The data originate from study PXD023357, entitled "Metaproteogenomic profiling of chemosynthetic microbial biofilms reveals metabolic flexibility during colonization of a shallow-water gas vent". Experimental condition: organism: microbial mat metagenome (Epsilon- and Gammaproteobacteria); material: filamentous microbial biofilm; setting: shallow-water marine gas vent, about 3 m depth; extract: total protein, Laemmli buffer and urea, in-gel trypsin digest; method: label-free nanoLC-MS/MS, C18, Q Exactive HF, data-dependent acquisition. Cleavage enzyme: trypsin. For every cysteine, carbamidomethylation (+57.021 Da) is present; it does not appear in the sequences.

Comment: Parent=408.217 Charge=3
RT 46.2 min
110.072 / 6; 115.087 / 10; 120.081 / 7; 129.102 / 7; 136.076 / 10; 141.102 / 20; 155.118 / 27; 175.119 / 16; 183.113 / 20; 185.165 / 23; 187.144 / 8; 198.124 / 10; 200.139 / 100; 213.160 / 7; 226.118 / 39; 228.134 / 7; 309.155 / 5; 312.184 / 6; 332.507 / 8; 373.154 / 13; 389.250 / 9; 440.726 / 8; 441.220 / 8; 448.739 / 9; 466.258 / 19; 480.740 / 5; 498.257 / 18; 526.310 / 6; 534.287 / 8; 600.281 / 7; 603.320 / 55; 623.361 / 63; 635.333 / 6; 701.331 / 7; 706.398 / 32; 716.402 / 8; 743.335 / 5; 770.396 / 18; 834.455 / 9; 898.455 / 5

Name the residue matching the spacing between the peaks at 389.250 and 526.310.
It works out to 137.060, which fits histidine (H) (residue mass 137.059).

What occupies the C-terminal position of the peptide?
Residue: arginine (R).

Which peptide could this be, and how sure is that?
  NIPQM[Oxidation]PHTLR [0.99]

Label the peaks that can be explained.
175.119 is y1, 389.250 is y3, 526.310 is y4, 623.361 is y5, 312.184 is y5 2+, 770.396 is y6, 898.455 is y7, 498.257 is y8 2+, 332.507 is y8 3+, 228.134 is b2, 600.281 is b5, 706.398 is y6-CH4SO, 834.455 is y7-CH4SO, 440.726 is y7-H2O 2+, 441.220 is y7-NH3 2+, 466.258 is y8-CH4SO 2+, 200.139 is a2, 198.124 is int(PQ-CO), 226.118 is int(PQ), 373.154 is int(PQM[Oxidation]), 110.072 is imm H